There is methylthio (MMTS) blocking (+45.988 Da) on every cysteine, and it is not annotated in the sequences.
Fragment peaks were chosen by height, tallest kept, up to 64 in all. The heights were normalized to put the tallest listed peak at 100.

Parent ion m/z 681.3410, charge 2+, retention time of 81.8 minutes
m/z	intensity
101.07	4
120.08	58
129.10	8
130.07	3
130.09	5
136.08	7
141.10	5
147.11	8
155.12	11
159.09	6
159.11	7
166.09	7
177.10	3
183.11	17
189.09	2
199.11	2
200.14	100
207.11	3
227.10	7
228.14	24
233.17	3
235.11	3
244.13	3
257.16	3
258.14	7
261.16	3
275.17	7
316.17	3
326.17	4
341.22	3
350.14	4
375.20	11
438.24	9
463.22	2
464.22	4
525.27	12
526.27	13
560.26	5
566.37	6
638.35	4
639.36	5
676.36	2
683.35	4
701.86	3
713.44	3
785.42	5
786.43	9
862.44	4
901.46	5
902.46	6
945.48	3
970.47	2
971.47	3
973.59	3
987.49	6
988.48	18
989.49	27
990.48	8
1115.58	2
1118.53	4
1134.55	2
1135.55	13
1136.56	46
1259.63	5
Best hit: NLFSDFLSYQK, 99%
Molecular formula: C64H92N14O19
Calculated mass: 1360.6663 Da
Error: +0.8 ppm
Bond coverage: 8 of 10
Protein: Meiotic sister-chromatid recombination protein 6, mitochondrial (MSC6, Q08818)
Precursor neutral mass: 1360.667 Da
Order not shown by the fragments: N1-L2, S4-D5
Peak identities:
101.07: imm. Q
120.08: imm. F
129.10: y1-H2O+
130.09: y1-NH3+
136.08: imm. Y
147.11: y1+
200.14: a2+
207.11: internal FS-CO
228.14: b2+
233.17: internal LF-CO
235.11: internal FS
257.16: y2-H2O+
258.14: y2-NH3+
261.16: internal LF
275.17: y2+
350.14: internal FSD
375.20: b3+
438.24: y3+
463.22: internal LFSD
525.27: y4+
638.35: y5+
785.42: y6+
987.49: y8+
1134.55: y9+

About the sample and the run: The sample was taken from Saccharomyces cerevisiae. Sample details: material: mitochondria; method: Orbitrap Exploris 480, DDA positive mode. The protein sample was treated with trypsin for digestion.